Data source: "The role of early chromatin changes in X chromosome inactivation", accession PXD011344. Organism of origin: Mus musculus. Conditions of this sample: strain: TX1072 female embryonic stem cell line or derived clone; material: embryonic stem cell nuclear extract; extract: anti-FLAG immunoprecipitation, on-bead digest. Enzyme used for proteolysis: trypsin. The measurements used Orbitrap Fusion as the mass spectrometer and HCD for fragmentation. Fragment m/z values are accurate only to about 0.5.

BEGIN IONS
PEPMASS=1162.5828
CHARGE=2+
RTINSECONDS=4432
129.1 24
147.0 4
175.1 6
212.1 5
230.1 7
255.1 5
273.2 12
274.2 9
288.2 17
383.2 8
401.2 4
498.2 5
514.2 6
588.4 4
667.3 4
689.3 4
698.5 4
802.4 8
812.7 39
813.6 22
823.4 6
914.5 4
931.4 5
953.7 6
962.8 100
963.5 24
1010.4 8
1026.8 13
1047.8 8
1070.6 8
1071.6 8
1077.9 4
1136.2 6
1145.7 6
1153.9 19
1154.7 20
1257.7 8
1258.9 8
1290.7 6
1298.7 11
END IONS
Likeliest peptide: NGTKPPLDEDVNLETIANDLR
Assignment confidence: fairly high
Modified residues: none | Chemical formula: C98H162N28O37 | Precursor mass error: -6.2 ppm | Bond coverage: 11 of 20 | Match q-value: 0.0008 | Protein: Nuclear valosin-containing protein-like (Nvl, Q9DBY8) | Location: 763-783 | Organism: Mus musculus | Observed mass: 2323.151 Da
Annotated peaks:
175.1,y1
255.1,b3-H2O
273.2,b3
288.2,y2
383.2,b4-H2O
401.2,b4
498.2,b5
588.4,y5
802.4,y7
812.7,b15 2+
823.4,b8
914.5,y8-NH3
931.4,y8
962.8,y17 2+
1026.8,y18 2+
1153.9,prec-H2O 2+
1257.7,y11